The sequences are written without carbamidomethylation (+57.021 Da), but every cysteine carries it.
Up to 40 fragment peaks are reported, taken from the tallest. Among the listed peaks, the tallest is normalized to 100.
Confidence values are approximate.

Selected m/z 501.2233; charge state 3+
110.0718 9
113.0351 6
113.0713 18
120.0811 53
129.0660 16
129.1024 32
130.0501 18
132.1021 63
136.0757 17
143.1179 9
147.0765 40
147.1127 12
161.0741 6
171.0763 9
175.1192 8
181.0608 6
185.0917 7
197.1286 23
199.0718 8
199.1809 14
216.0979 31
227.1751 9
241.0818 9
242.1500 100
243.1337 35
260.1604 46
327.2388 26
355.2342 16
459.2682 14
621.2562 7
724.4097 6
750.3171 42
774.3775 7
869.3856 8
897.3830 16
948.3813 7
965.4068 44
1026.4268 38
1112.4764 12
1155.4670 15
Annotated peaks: 110.0718 is imm(H), 120.0811 is imm(F), 132.1021 is y1, 199.0718 is b2-NH3, 216.0979 is b2, 243.1337 is y2-H2O, 750.3171 is internal-PHREDD, 948.3813 is b8-NH3, 965.4068 is b8, 1112.4764 is b9
First choice: TNPHREDDFEEL
Probability correct: 0.90
Runners-up: none found
PTMs: none; Molecular formula: C63H92N18O25; Monoisotopic mass: 1500.6481 Da; Bonds covered: 4 of 11; Organism: Mus musculus; Observed mass: 1500.648 Da; Cleavage: one end was not made by the enzyme

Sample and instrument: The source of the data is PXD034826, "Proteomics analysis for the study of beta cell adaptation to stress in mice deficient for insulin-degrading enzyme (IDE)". This one is from Mus musculus. Sample conditions: strain: NOD; material: pancreatic islets. enzyme=trypsin. Note that the instrument was timsTOF. These are deconvoluted peaks, so an ion of higher charge, the precursor included, can appear at its 1+ m/z.